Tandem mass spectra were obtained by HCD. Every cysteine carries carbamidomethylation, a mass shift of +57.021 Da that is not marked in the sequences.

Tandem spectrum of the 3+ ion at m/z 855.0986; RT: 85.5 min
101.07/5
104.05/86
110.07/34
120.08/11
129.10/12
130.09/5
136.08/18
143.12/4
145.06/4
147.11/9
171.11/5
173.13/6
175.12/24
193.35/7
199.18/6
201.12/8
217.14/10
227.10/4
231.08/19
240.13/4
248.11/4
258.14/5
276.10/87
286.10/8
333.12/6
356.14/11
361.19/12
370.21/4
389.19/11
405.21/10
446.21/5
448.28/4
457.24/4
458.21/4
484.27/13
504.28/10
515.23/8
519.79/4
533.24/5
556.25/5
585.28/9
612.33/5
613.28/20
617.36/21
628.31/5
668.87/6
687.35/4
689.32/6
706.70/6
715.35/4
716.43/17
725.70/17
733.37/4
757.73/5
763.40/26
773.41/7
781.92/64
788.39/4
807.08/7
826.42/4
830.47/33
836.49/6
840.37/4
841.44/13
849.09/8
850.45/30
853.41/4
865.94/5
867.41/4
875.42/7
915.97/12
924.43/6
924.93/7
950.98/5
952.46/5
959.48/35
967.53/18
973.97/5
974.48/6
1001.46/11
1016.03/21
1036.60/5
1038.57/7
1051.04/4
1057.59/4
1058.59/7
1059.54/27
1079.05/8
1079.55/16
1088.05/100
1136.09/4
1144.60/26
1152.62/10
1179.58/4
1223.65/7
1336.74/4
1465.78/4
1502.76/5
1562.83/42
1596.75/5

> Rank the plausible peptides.
SGMIGSLSMHPELANAHNVIVTER (secure, 99%)

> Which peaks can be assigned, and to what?
104.05 = imm M | 110.07 = imm H | 143.12 = internal IG-CO | 145.06 = b2 | 171.11 = internal IG | 173.13 = internal SL-CO | 175.12 = y1 | 201.12 = internal SL | 227.10 = internal PE | 240.13 = internal IGS-H2O | 248.11 = a3 | 258.14 = internal IGS | 276.10 = b3 | 356.14 = internal SMH | 361.19 = a4 | 370.21 = internal LANA | 389.19 = b4 | 405.21 = y3 | 446.21 = b5 | 484.27 = y8++ | 504.28 = y4 | 515.23 = b6-H2O | 519.79 = y9++ | 533.24 = b6 | 612.33 = y11++ | 617.36 = y5 | 628.31 = b7-H2O | 668.87 = y12++ | 715.35 = b8-H2O | 716.43 = y6 | 763.40 = y21+++ | 773.41 = y14-NH3++ | 781.92 = y14++ | 807.08 = y22+++ | 830.47 = y7 | 841.44 = y15-H2O++ | 849.09 = prec-H2O+++ | 850.45 = y15++ | 867.41 = b17++ | 915.97 = y16++ | 924.43 = b18++ | 924.93 = b18++ 13C | 950.98 = y17-NH3++ | 959.48 = y17++ | 967.53 = y8 | 973.97 = b19++ | 1001.46 = b10 | 1016.03 = y18++ | 1038.57 = y9 | 1051.04 = y19-NH3++ | 1059.54 = y19++ | 1079.05 = y20-H2O++ | 1079.55 = y20-NH3++ | 1088.05 = y20++ | 1136.09 = y21-NH3++ | 1144.60 = y21++ | 1152.62 = y10 | 1223.65 = y11 | 1336.74 = y12 | 1465.78 = y13 | 1562.83 = y14 | 1596.75 = b16